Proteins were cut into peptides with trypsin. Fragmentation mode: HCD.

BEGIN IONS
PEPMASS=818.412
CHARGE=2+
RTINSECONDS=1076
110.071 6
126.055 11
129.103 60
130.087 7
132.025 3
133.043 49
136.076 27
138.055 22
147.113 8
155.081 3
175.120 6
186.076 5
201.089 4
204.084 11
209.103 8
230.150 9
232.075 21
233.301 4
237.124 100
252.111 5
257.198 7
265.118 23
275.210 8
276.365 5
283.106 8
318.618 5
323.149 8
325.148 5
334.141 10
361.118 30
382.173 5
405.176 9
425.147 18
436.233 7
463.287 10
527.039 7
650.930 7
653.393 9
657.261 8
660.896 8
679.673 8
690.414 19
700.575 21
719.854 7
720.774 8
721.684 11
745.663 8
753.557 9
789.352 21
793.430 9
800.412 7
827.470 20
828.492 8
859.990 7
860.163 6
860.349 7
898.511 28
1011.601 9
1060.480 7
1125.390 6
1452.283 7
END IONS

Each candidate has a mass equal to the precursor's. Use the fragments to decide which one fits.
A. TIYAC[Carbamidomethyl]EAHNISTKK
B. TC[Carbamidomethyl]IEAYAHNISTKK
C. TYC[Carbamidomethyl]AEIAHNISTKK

Candidate C.

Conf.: secure, 99%
What each peak is: 237.124: a2, 129.103: y1-H2O, 133.043: imm(C(cam)), 361.118: int(C[Carbamidomethyl]AE), 898.511: y8, 136.076: imm(Y), 265.118: b2, 827.470: y7, 690.414: y6, 425.147: b3, 463.287: y4, 1011.601: y9, 147.113: y1, 275.210: y2, 323.149: int(AHN), 436.233: int(IAHN), 130.087: y1-NH3, 257.198: y2-H2O, 110.071: imm(H)